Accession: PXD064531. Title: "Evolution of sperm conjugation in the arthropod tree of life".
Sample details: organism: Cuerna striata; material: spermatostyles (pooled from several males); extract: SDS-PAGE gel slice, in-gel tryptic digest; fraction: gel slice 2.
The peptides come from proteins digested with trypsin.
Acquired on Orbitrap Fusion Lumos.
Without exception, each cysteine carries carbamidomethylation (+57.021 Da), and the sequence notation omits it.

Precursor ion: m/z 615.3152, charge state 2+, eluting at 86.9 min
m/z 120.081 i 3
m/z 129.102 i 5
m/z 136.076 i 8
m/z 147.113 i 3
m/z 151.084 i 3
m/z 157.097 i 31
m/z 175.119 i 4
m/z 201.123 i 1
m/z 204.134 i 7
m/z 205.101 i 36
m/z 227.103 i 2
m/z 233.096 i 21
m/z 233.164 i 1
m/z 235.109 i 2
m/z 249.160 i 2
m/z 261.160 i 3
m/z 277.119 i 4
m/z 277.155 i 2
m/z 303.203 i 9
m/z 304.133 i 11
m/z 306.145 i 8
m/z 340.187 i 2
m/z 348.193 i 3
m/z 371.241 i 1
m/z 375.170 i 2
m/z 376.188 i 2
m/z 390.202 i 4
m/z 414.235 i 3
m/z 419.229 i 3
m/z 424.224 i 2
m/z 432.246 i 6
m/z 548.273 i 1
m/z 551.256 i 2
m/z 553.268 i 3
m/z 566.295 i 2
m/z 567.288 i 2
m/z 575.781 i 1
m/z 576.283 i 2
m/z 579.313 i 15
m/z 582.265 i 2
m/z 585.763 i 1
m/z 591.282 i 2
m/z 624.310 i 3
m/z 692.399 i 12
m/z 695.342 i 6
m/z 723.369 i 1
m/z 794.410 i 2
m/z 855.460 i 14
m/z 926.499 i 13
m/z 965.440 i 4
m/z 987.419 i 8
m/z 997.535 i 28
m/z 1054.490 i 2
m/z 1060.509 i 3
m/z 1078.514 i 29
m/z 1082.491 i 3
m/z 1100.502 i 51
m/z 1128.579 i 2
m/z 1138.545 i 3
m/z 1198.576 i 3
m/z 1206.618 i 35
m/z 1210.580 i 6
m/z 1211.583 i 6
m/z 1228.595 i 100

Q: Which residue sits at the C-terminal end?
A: That is lysine (K).

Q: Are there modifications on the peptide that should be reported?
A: No reportable modification.

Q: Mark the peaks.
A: 147.11 y1 +K | 204.13 y2 +G | 303.20 y3 +V | 432.25 y4 +E | 579.31 y5 +F | 692.40 y6 +L | 855.46 y7 +Y | 926.50 y8 +A | 997.54 y9 +A | 1128.58 y10 +M | 233.10 b2 +TM | 304.13 b3 +A | 375.17 b4 +A | 129.10 y1-18 | 414.24 y4-18 | 419.23 y7-18^2 | 205.10 a2 | 306.15 int(AAY) | 348.19 int(AYL) | 376.19 int(FEV) | 390.20 int(LFE) | 424.22 int(YLF) | 553.27 int(YLFE) | 120.08 imm. F | 136.08 imm. Y

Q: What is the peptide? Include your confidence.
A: TMAAYLFEVGK, probability 99%

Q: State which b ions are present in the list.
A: b2, b3 and b4.

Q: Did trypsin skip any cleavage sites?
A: None present.

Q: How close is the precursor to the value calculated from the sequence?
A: m/z (calc) = 615.3154; error = -0.3 ppm.

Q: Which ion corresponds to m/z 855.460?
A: Peak m/z 855.460 -> y7: the last 7 residues (YLFEVGK), charge 1+.